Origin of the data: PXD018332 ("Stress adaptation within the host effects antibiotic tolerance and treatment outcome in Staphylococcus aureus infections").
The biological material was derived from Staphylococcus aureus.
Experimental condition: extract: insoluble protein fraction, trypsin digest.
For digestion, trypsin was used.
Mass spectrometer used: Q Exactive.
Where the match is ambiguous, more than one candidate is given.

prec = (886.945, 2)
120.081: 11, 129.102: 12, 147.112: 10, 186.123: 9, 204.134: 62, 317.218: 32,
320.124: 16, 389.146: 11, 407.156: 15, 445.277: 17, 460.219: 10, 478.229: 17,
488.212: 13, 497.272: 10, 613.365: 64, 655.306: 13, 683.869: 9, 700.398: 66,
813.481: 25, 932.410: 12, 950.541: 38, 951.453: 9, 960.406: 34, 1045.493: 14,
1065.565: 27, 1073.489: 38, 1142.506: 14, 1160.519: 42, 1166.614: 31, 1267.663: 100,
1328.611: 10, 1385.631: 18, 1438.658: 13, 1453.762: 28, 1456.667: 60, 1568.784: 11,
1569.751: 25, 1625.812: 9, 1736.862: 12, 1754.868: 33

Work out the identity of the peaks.
147.112 → y1
204.134 → y2
317.218 → y3
445.277 → y5
613.365 → y7
700.398 → y8
813.481 → y9
950.541 → y10
1065.565 → y11
1166.614 → y12
1267.663 → y13
683.869 → y14 2+
1453.762 → y15
1568.784 → y16
1625.812 → y17
320.124 → b3
407.156 → b4
960.406 → b9
1073.489 → b10
1160.519 → b11
1328.611 → b13
1385.631 → b14
1456.667 → b15
1569.751 → b16
129.102 → y1-H2O
186.123 → y2-H2O
389.146 → b4-H2O
488.212 → b5-H2O
1142.506 → b11-H2O
1438.658 → b15-H2O
932.410 → a9
1045.493 → a10
120.081 → imm F

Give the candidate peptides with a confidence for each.
* FGDSVTTDHISPAGAIGK (99%)

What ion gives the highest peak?
The ion observed at m/z 1267.663 is y13. It represents the last 13 residues (TTDHISPAGAIGK), charge 1+.

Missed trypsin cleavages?
None present.

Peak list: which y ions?
y1, y2, y3, y5, y7, y8, y9, y10, y11, y12, y13, y14, y15, y16 and y17.